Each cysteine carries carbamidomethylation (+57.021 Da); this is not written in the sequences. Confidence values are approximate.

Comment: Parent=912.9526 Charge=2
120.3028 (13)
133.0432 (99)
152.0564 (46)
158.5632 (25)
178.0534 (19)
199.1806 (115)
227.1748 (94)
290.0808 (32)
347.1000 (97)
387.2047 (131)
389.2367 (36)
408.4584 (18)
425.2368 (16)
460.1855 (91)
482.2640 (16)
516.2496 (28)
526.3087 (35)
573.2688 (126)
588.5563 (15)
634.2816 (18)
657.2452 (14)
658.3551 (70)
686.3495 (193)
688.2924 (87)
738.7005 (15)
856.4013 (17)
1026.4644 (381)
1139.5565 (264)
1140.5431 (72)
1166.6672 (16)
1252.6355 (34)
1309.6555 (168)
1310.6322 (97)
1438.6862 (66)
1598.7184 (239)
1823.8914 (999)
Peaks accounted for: 199.1806 is a2; 227.1748 is b2; 856.4013 is y15²⁺; 1598.7184 is y14
Shortlist:
#1 ILQHGGKEGDFNPQER: tentative
Measured neutral mass: 1823.891 Da

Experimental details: This one is from Escherichia coli. Minicells purified and lysed; anti-GFP pull-down of MS2-GFP-bound mRNA-protein complexes; on-bead trypsin digestion, C18 stage tips; nano-UPLC (Easy-nLC1000) 240-min gradient on Q Exactive Plus, HCD; MaxQuant/Perseus analysis. Sample details: strain: chi1488 (minicell-producing); material: minicells (cell poles); extract: anti-GFP pull-down of MS2-GFP-bound RNA, on-bead tryptic digest. Digest: trypsin. The data come from Q Exactive Plus. Fragments with a clear isotope pattern were recalculated as singly charged ions.